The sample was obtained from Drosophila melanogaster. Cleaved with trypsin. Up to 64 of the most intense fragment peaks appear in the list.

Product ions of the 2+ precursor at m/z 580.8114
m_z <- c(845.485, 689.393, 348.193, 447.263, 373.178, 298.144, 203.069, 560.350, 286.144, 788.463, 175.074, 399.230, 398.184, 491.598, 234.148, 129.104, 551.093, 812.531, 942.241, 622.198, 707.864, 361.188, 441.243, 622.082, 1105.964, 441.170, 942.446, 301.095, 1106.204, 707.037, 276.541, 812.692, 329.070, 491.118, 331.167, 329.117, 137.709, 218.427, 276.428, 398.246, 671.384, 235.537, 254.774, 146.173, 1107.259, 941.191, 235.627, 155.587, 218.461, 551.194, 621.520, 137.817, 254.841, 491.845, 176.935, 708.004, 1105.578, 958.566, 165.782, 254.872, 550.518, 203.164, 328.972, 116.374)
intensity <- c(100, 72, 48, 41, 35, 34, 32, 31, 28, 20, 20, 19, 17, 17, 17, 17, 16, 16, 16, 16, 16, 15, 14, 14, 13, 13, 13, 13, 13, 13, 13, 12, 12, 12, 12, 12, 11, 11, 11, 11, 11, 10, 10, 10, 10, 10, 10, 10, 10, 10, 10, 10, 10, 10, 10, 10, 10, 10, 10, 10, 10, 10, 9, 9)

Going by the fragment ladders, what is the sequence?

Charge 2+ and m/z 580.8114 put the neutral mass of the precursor at 1159.608 Da.

The y-ion series, read from the C-terminus, with a start of 19.018 (water plus a proton):
y2 234.148: +215.130 = a gap (could be K + S, in either order)
y3 348.193: +114.045 = N
y4 447.263: +99.070 = V
y5 560.350: +113.087 = L/I
y6 689.393: +129.043 = E
y7 788.463: +99.070 = V
y8 845.485: +57.022 = G
y9 958.566: +113.081 = L/I
MH+ - last y ion: 202.05 = a gap (could be D + S, in either order)

b ions: N-terminus first, starting mass one proton (1.007):
b2 203.069: +202.062 = a gap (could be A + M, or C + V, or D + S, in either order)
b4 373.178: +170.109 = a gap (could be A + V, or G + L/I, in either order)

That gives <gap 202.062>LGVELVN<gap 215.130>; these steps do not settle the rest. Leu and Ile weigh the same, so both are written L.

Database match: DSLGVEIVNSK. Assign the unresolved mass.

Gap 202.062 -> DS (202.059)
Gap 215.130 -> SK (215.127)
Whole peptide: calculated 1159.608 Da, measured 1159.608.

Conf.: 99%
Explained peaks: 129.104 y1-H2O | 175.074 a2 | 203.069 b2 | 234.148 y2 | 286.144 GVE internal | 298.144 b3-H2O | 331.167 y3-NH3 | 348.193 y3 | 373.178 b4 | 399.230 LGVE internal | 447.263 y4 | 560.350 y5 | 671.384 y6-H2O | 689.393 y6 | 788.463 y7 | 845.485 y8 | 958.566 y9